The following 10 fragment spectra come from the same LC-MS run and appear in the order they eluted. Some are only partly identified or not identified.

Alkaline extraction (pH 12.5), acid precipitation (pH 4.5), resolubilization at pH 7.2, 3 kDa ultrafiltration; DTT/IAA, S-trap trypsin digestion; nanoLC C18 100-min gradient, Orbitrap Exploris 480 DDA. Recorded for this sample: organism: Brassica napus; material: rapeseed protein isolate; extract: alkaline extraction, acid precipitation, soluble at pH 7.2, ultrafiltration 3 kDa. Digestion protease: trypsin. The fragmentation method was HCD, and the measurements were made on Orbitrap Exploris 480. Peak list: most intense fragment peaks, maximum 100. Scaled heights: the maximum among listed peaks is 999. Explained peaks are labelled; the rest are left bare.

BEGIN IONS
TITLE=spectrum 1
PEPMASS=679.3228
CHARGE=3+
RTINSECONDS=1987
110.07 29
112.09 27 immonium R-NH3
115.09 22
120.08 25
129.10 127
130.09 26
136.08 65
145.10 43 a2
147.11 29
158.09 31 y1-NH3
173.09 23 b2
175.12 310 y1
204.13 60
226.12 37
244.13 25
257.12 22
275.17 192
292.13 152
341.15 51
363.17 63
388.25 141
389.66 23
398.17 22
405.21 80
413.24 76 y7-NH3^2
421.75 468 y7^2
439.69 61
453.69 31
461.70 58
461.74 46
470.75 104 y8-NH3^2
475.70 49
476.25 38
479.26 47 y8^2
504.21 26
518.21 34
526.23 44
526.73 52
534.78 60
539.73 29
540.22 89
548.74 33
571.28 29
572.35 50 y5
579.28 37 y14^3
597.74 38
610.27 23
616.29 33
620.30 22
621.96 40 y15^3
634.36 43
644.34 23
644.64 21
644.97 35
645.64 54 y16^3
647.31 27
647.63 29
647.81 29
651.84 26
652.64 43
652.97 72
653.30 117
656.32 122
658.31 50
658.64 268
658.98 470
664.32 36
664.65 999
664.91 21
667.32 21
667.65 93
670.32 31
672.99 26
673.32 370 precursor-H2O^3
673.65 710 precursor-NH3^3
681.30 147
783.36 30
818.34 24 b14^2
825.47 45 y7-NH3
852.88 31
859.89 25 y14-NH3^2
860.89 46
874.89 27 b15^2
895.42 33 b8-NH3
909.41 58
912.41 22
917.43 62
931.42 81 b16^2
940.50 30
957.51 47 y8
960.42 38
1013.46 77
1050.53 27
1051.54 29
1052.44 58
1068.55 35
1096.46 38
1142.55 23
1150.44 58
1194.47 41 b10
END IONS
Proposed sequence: TAQQLQNQEDNRGNIIR plus a calcium ion in place of two protons (+37.947 Da), site not determined
Probability: 40%

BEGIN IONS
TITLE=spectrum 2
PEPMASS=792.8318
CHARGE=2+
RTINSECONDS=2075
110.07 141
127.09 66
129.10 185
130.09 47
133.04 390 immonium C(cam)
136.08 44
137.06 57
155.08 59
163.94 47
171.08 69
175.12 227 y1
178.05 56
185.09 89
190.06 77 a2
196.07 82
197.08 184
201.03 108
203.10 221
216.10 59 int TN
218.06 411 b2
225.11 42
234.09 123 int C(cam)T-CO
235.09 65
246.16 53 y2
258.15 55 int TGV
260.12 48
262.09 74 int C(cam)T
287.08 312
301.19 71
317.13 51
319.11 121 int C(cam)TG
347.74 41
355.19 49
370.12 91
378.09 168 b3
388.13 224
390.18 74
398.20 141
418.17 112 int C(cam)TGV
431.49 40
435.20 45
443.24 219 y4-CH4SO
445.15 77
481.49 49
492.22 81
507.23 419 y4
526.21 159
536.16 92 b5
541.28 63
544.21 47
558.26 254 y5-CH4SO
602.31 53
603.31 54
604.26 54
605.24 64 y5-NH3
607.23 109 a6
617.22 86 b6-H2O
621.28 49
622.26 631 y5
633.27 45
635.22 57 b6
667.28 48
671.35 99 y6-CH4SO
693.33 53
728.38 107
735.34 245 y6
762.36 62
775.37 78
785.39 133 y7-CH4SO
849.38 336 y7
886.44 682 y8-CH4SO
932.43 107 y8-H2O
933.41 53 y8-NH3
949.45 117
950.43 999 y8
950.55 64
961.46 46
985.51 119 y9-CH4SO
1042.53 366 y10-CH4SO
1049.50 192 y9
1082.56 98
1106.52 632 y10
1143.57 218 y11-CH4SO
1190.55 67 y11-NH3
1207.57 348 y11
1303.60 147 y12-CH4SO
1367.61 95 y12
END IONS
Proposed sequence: GC(cam)C(cam)TGVTNLN(deam)NM(ox)AR
Probability: 95%
Monoisotopic mass: 1583.6490 Da

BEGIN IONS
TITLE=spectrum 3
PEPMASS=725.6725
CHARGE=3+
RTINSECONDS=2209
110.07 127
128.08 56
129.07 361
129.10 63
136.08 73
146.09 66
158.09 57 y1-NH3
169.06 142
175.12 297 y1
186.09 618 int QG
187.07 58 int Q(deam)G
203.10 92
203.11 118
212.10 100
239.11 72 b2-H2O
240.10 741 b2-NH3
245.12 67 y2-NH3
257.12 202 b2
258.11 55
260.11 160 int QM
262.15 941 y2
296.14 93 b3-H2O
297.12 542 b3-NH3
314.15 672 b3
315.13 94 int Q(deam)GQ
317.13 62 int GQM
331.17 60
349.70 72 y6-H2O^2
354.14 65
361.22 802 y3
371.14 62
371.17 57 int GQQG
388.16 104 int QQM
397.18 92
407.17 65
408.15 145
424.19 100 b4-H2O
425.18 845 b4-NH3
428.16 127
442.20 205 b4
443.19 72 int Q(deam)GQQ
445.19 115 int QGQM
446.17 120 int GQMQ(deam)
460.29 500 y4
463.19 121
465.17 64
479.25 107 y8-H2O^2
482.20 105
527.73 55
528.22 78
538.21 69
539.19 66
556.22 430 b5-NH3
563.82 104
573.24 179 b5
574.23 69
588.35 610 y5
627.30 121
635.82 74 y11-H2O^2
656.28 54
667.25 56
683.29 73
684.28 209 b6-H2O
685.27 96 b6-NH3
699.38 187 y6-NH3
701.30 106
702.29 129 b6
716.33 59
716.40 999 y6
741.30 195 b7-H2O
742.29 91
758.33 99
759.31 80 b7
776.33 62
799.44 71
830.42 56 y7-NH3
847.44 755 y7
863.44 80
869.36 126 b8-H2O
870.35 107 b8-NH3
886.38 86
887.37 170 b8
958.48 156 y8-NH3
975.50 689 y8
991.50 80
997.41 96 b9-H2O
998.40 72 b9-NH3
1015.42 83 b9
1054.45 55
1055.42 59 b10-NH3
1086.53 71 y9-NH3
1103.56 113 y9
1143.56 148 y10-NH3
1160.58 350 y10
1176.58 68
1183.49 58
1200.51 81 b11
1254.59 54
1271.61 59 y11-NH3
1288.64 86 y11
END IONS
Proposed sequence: QQGQMQ(deam)GQQGQQMQQVVSR
Probability: 55%
Alternative assignments: QQGQMQGQ(deam)QGQQMQQVVSR [40%]

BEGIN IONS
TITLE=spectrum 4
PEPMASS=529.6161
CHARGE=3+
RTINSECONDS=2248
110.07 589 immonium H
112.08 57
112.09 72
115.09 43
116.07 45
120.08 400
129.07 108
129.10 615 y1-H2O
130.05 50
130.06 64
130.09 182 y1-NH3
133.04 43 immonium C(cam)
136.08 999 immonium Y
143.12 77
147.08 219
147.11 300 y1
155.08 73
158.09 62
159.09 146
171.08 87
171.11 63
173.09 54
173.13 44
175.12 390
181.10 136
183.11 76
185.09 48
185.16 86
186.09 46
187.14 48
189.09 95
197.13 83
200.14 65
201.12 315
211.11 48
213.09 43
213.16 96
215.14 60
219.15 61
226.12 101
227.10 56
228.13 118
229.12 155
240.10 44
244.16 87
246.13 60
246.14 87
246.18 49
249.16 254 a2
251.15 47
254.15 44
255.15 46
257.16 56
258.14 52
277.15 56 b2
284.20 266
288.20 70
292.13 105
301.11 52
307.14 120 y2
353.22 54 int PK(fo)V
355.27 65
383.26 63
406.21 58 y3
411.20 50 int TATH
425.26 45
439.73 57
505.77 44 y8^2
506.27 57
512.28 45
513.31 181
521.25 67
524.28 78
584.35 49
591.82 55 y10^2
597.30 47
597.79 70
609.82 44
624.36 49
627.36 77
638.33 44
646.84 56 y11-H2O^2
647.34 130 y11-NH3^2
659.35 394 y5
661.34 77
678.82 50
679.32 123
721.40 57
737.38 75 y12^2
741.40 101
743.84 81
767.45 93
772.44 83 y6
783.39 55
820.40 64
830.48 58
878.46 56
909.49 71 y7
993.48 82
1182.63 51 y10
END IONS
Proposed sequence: IYQTATHLPK(fo)VC(cam)K
Probability: 90%
Monoisotopic mass: 1585.8286 Da

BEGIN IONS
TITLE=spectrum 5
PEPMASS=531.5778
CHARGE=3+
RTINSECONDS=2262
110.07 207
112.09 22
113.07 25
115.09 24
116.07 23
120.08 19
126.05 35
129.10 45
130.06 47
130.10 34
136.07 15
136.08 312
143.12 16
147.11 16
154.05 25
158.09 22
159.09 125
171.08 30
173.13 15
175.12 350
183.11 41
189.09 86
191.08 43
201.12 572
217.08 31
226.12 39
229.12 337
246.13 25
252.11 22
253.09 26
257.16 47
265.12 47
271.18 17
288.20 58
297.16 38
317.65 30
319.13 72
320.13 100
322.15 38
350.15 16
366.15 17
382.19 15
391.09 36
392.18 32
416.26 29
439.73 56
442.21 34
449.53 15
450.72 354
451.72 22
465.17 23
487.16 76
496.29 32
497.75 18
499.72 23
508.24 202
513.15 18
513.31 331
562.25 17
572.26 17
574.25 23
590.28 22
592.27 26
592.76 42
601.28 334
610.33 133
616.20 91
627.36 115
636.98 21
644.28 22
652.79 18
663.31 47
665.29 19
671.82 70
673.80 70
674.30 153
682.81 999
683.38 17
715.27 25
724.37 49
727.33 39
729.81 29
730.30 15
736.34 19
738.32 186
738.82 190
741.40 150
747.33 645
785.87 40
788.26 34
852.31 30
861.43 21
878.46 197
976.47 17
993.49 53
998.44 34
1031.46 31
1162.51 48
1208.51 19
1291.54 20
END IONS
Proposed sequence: none found

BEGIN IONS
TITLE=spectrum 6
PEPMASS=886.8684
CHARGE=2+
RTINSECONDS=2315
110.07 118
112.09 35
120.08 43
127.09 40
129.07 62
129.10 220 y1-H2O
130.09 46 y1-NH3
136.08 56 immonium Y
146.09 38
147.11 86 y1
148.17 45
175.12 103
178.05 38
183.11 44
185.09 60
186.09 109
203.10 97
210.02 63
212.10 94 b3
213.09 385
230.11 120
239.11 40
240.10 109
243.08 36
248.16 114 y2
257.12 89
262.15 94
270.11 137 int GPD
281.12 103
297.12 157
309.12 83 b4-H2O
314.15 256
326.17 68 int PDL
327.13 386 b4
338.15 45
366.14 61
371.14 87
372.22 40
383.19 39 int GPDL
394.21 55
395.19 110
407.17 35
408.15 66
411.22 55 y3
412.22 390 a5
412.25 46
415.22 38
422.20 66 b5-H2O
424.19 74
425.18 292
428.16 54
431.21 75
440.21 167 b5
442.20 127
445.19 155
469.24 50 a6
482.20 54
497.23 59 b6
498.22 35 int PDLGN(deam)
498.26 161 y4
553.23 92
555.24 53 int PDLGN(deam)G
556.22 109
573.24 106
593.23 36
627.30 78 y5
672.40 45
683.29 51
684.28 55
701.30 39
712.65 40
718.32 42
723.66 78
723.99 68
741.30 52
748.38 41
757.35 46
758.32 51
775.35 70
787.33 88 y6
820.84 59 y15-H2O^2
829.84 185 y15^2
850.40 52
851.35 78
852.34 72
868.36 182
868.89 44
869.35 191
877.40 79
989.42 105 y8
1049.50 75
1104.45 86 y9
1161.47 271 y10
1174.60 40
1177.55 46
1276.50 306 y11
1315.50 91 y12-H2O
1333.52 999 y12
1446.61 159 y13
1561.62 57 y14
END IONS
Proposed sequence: GGPDLGN(deam)GDTTC(cam)ESYTK
Probability: 99%
Monoisotopic mass: 1771.7207 Da

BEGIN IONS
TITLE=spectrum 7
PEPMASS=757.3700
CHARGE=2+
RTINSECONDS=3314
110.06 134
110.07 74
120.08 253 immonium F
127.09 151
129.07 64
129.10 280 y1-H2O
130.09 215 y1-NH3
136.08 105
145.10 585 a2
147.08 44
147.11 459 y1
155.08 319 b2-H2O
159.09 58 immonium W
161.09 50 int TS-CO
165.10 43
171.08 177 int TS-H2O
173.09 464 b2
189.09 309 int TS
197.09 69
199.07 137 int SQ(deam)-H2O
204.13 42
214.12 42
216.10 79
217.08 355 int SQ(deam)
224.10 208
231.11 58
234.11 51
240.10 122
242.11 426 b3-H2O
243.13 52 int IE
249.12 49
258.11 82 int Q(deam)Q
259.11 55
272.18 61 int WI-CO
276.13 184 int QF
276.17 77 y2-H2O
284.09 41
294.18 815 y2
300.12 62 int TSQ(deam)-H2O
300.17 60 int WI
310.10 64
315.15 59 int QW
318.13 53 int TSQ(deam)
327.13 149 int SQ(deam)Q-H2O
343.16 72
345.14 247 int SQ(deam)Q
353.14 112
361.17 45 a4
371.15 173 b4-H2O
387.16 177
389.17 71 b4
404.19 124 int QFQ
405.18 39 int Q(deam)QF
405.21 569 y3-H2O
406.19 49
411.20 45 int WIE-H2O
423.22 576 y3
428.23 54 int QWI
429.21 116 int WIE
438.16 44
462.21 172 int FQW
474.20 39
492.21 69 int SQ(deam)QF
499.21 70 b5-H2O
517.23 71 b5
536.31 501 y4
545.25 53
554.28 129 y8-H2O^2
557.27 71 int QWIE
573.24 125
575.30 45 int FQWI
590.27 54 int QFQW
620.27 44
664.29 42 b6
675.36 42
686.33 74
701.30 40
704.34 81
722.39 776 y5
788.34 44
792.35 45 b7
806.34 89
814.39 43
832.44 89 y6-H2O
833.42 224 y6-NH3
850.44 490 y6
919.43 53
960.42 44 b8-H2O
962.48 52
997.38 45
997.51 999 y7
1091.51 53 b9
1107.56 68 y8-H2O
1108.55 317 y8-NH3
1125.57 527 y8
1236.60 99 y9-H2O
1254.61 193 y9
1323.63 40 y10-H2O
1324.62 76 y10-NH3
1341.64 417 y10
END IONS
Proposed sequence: ATSQ(deam)QFQWIEFK
Probability: 99%
Monoisotopic mass: 1512.7249 Da

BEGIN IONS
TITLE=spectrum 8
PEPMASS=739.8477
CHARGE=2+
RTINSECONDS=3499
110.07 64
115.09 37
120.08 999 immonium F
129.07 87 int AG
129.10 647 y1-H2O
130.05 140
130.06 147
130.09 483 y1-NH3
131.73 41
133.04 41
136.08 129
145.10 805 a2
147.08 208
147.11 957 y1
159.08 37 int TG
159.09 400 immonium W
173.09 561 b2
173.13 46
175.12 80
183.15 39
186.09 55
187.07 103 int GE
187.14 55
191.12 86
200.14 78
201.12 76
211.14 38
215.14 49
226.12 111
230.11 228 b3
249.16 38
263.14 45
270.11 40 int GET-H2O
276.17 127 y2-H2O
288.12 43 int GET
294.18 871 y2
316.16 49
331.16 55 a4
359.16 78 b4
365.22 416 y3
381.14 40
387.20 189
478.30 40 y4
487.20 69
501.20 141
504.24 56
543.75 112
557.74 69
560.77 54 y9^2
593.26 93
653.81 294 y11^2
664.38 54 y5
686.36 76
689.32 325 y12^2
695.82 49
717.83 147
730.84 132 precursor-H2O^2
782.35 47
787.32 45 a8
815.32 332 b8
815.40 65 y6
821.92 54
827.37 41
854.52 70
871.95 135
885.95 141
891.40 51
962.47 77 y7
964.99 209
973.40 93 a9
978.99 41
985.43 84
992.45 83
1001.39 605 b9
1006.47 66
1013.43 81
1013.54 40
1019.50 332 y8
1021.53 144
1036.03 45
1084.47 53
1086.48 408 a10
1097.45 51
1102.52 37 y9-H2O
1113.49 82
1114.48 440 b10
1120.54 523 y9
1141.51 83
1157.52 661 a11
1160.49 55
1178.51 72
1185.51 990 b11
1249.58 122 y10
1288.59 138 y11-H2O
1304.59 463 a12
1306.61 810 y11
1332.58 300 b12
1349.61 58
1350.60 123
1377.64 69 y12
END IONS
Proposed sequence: TAGETGFEWIAFK plus a sodium ion in place of a proton (+21.982 Da), site not determined
Probability: 90%

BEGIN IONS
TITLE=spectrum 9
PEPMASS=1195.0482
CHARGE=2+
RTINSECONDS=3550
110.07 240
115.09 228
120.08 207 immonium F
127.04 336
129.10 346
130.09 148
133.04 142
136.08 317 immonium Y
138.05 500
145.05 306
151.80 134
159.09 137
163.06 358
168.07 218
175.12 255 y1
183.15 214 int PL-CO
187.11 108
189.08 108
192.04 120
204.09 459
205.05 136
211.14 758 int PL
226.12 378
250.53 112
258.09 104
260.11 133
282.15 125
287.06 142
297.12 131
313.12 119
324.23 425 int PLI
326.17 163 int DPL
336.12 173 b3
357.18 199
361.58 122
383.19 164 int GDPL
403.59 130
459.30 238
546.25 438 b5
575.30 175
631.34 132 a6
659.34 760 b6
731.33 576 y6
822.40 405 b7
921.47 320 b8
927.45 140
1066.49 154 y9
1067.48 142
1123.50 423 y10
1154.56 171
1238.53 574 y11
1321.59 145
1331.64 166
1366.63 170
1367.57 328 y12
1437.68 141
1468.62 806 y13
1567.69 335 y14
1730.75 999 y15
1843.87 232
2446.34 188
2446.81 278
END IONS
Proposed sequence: YGDPLIYVTEN(deam)GFSTPSEENR
Probability: 99%
Monoisotopic mass: 2388.0758 Da

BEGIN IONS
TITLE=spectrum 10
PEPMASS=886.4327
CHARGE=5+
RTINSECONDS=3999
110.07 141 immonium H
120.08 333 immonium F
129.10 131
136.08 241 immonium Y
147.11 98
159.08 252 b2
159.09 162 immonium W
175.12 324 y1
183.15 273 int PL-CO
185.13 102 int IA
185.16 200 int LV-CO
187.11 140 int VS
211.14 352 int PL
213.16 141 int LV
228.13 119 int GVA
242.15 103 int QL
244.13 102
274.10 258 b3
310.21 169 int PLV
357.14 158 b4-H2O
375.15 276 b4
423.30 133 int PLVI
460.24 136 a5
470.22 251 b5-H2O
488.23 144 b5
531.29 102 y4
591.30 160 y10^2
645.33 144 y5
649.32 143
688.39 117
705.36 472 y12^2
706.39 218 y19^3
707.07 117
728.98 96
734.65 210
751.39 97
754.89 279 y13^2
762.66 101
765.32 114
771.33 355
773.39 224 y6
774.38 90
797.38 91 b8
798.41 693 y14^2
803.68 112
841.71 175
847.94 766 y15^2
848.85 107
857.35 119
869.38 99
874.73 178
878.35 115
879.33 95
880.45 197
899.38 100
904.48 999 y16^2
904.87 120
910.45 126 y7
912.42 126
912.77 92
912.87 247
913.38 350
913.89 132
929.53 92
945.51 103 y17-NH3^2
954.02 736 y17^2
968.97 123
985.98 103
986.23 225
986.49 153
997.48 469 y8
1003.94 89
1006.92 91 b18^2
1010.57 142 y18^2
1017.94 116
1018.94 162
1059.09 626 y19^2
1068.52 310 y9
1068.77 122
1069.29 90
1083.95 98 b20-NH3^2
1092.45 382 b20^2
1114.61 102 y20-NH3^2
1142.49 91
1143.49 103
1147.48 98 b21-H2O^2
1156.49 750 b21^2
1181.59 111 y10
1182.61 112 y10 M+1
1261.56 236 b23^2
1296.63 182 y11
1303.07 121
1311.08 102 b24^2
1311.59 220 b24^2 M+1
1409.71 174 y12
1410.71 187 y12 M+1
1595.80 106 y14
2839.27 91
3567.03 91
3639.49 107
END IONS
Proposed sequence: TGDTIATHPGVAQWFYNDGNQPLVIVSVLDLASHQNQLDR, carrying a potassium ion in place of a proton (+37.956 Da) at an undetermined site
Probability: 90%